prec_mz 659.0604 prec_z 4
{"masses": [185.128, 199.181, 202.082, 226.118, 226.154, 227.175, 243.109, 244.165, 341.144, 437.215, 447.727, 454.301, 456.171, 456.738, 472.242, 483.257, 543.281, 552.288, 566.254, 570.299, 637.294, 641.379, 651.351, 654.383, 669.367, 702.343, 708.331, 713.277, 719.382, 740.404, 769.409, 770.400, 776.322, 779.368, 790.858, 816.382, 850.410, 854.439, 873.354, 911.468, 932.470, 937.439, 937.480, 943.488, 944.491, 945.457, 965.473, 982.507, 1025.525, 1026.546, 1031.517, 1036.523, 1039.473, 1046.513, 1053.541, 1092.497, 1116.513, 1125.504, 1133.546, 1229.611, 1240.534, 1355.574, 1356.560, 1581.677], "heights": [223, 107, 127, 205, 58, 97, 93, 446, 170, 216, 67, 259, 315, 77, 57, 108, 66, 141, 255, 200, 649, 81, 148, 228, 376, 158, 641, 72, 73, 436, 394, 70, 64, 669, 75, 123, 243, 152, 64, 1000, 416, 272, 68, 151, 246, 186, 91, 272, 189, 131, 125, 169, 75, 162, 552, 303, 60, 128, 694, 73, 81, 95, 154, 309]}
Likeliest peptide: RPSAASVANGAAPQDDSTSAAAAEFDR (high)
Formula: C107H169N35O43
Calculated monoisotopic mass: 2632.2113 Da
Backbone bonds with an ion: 17 of 26
Source protein: CDP-diacylglycerol--serine O-phosphatidyltransferase (SMACR_03504, A0A8S8ZGI6)
Position in protein: 4-30
Observed mass: 2632.212 Da
Order not shown by the fragments: R1-S6, P13-Q14, S17-T18, F25-R27
What each peak is: 437.215 y3, 566.254 y4, 637.294 y5, 708.331 y6, 779.368 y7, 850.410 y8, 937.439 y9, 1125.504 y11, 1240.534 y12, 1355.574 y13, 570.299 b6, 669.367 b7, 740.404 b8, 854.439 b9, 911.468 b10, 982.507 b11, 1053.541 b12, 552.288 b6-H2O, 651.351 b7-H2O, 447.727 b10-NH3++, 965.473 b11-NH3, 1036.523 b12-NH3, 226.118 internal-PQ, 243.109 internal-ANG, 341.144 internal-PQD, 456.171 internal-PQDD

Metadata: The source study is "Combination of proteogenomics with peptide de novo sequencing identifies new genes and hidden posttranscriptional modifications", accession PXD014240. The sample originates from Sordaria macrospora. Conditions of this sample: strain: R19027 (wild type); genotype: wild type; genome: PRJNA391581; material: mycelium; time: 7 days; medium: BMM liquid medium; method: trypsin digestion, pH 8. The peptides result from digestion with trypsin.